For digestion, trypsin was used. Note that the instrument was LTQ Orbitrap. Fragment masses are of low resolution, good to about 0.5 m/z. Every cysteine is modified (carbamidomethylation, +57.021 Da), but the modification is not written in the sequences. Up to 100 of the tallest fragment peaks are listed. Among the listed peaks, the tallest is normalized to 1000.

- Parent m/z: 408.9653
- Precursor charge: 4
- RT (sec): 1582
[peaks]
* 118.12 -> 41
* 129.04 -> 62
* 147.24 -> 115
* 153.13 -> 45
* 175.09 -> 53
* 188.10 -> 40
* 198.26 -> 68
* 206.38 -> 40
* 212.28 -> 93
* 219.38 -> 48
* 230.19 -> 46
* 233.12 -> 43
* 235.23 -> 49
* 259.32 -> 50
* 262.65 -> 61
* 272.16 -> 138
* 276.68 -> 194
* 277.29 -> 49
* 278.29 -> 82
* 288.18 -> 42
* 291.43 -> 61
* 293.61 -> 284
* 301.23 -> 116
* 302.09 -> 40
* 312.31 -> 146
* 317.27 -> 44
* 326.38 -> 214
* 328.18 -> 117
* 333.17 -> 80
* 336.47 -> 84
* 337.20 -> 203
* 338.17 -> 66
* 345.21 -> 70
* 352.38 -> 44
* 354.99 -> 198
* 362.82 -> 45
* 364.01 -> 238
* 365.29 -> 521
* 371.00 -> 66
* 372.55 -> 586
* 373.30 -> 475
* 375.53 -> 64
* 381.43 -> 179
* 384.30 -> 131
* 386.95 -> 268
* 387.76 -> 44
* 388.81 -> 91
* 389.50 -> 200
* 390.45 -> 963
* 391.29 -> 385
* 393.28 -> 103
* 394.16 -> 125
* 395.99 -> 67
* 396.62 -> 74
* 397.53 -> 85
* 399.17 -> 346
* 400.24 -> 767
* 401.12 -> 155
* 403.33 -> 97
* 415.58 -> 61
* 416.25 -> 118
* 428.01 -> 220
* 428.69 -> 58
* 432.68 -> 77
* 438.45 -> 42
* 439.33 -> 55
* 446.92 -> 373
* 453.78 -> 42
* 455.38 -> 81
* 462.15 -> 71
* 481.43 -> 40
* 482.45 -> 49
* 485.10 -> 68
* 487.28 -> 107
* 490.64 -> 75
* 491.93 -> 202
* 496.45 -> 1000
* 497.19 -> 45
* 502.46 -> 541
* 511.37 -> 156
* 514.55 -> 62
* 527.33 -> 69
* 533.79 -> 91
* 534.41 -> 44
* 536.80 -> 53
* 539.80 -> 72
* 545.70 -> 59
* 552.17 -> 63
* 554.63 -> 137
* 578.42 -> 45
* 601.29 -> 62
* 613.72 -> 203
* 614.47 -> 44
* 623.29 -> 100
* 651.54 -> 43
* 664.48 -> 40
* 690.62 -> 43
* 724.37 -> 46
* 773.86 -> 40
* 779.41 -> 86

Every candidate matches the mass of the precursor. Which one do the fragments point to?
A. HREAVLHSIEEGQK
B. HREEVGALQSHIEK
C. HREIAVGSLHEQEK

B, namely HREEVGALQSHIEK. b and y ions matched in the spectrum: 10 for A, 20 for B and 5 for C.

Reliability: 0.99
Labelled peaks: 496.45 b13³⁺, 390.45 b7²⁺, 446.92 b8²⁺, 428.01 y7²⁺, 326.38 b5²⁺, 491.93 y9²⁺, 276.68 b4²⁺, 381.43 b7-H2O²⁺, 554.63 b10²⁺, 147.24 y1, 623.29 b11²⁺ or a5, 212.28 b3²⁺, 779.41 b7, 552.17 b4